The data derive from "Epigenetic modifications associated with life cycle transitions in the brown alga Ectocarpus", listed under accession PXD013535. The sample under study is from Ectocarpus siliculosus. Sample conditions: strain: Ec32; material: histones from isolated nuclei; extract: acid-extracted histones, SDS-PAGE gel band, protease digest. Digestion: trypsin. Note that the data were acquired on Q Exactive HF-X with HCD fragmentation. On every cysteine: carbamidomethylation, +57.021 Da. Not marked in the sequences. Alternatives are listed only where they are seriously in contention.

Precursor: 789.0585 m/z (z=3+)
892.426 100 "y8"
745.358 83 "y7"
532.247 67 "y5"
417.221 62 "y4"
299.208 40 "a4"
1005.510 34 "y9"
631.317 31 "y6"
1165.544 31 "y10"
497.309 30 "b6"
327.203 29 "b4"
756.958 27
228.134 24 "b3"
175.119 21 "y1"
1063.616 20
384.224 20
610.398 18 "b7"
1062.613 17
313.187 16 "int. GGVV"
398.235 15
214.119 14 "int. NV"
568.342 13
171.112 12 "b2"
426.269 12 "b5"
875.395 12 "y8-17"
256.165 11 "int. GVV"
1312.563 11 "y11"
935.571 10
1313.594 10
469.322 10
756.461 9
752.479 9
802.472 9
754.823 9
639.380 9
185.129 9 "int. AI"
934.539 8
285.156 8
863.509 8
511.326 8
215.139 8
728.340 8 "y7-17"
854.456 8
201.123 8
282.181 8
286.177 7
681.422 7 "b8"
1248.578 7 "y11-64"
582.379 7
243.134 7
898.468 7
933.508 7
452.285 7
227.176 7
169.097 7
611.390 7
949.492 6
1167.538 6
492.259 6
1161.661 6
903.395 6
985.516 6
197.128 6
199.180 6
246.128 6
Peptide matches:
1. LGGVVAIAAATEM(ox)CLFNVDGGQR, near certain
Formula: C100H165N29O33S2
Calculated monoisotopic mass: 2364.1566 Da
Precursor mass error: -1.2 ppm
Intensity explained: 65%
Cleavages seen: 16 of 22
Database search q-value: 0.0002
From protein: Prohibitin (Phb1, D7FVV6)
Residues: 12-34
Organism: Ectocarpus siliculosus
Precursor neutral mass: 2364.154 Da